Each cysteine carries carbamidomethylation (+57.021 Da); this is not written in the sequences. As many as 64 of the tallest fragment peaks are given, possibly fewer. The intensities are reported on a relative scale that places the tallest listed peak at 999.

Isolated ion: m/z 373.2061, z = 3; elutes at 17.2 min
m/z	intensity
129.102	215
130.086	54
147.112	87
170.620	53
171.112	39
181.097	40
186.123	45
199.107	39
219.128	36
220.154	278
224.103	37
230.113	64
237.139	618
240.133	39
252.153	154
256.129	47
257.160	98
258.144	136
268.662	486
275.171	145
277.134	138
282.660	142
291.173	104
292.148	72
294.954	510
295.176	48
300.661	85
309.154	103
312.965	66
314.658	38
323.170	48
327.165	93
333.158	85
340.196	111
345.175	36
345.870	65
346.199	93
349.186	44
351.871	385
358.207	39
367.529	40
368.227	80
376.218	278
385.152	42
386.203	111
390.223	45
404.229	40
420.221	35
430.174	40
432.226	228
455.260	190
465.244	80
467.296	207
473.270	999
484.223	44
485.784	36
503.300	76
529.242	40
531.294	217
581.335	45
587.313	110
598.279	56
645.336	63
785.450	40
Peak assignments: 473.270 y4 | 237.139 y4++ | 351.871 parent-CH4SO+++ | 376.218 y3 | 432.226 b4 | 531.294 b5 | 129.102 y1-H2O | 467.296 b5-CH4SO | 455.260 y4-H2O | 275.171 y2 | 258.144 y2-NH3 | 587.313 y5 | 309.154 PTQ-H2O internal | 257.160 y2-H2O | 327.165 PTQ internal | 147.112 y1 | 333.158 b3 | 368.227 b4-CH4SO | 503.300 a5 | 230.113 TQ internal | 645.336 b6 | 130.086 y1-NH3 | 323.170 b6++ | 186.123 GK internal | 581.335 b6-CH4SO | 367.529 parent-NH3+++ | 404.229 a4 | 785.450 y7 | 181.097 PT-H2O internal | 358.207 y3-H2O | 199.107 PT internal | 171.112 PT-CO internal | 314.658 b6-NH3++ | 485.784 y9++
Possible identities:
1. M(ox)GKVVNPTQK	99%
Modified residues: oxidation on M1
Elemental formula: C47H84N14O15S
Calculated mass: 1116.5961 Da
Error: +0.3 ppm
Matched intensity: 62%
Cleavages seen: 8 of 9
Protein match: Alpha-1-antitrypsin (SERPINA1, P01009)
Position in protein: 409-418
Precursor neutral mass: 1116.596 Da

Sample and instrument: The sample material stems from Homo sapiens. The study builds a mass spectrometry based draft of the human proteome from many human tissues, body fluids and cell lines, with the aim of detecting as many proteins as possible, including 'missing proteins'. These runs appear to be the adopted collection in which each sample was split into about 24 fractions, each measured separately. MS2 fragmentation method: HCD.